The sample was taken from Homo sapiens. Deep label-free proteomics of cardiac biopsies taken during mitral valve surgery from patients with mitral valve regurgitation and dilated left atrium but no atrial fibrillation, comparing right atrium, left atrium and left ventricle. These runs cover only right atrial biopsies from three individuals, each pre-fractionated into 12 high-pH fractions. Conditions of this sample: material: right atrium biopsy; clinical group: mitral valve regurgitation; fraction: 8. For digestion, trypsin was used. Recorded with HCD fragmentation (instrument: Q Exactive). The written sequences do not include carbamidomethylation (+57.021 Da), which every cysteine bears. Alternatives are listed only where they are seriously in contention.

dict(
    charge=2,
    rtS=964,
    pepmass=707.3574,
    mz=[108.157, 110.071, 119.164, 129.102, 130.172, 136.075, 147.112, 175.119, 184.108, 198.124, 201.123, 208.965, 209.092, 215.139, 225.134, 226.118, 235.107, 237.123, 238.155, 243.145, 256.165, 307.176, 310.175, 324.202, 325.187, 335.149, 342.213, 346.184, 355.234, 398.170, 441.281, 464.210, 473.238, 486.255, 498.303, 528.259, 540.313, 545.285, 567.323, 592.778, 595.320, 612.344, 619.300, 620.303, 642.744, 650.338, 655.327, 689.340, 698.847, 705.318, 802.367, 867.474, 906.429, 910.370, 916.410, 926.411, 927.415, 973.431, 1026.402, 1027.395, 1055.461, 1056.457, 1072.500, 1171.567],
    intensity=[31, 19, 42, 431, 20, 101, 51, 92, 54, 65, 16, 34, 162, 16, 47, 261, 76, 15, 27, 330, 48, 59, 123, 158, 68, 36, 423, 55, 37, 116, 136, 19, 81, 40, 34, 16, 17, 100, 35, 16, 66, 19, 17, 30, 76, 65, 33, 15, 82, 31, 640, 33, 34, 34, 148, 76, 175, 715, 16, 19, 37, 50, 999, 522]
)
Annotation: 175.119 = y1; 335.149 = y2; 545.285 = y4; 705.318 = y5; 802.367 = y6; 916.410 = y7; 973.431 = y8; 1072.500 = y9; 1171.567 = y10; 650.338 = y11 2+; 243.145 = b2; 342.213 = b3; 441.281 = b4; 498.303 = b5; 612.344 = b6; 620.303 = b11 2+; 528.259 = y4-NH3; 225.134 = b2-H2O; 226.118 = b2-NH3; 324.202 = b3-H2O; 325.187 = b3-NH3; 595.320 = b6-NH3; 698.847 = precursor-NH3 2+; 256.165 = int VVG
Hits:
  NKVVGNPCPICR (99%)
Elemental formula: C58H100N20O17S2
Calculated mass: 1412.7017 Da
Precursor mass error: -1.0 ppm
Share of listed intensity explained: 68%
Backbone bonds with an ion: 10 of 11
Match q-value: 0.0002
Source protein: Small ribosomal subunit protein mS40 (MRPS18B, Q9Y676)
Stretches of unproven order: P9-I10